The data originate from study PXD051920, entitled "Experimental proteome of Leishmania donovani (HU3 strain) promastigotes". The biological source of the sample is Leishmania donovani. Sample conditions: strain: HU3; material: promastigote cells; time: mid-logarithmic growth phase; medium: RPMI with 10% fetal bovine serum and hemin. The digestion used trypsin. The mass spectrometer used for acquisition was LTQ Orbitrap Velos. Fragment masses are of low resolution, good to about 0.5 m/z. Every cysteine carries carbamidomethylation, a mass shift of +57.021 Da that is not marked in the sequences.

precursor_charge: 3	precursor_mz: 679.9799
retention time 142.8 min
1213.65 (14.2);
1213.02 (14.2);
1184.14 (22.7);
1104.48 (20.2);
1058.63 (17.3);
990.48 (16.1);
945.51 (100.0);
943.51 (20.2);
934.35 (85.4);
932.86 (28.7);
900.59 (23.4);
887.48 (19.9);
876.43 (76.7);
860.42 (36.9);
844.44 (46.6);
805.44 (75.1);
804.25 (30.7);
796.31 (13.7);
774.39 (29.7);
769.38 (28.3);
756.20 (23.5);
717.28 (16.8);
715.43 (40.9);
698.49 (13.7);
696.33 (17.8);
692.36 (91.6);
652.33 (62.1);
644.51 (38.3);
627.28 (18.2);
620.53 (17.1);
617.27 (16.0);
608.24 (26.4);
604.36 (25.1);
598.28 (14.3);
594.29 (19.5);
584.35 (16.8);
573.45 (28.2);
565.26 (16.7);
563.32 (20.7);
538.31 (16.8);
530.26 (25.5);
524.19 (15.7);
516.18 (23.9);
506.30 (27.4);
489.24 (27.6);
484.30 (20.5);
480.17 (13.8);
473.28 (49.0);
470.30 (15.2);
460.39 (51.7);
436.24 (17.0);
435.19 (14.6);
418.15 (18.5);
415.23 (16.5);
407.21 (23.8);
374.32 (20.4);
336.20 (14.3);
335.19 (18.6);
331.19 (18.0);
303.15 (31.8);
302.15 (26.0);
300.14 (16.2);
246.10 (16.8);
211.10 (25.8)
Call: HQYTFQEPMAIEDLCR (prob. 99%)
PTMs: only the fixed ones
Calculated monoisotopic mass: 2036.9084 Da
Neutral mass: 2036.918 Da
Interpreted peaks: 335.19 is y2; 516.18 is b8²⁺; 530.26 is b4; 563.32 is y4; 617.27 is y10²⁺ or b10²⁺; 692.36 is y5; 805.44 is y6 or b6; 876.43 is y7; 934.35 is b7; 990.48 is y8-NH3; 1104.48 is y9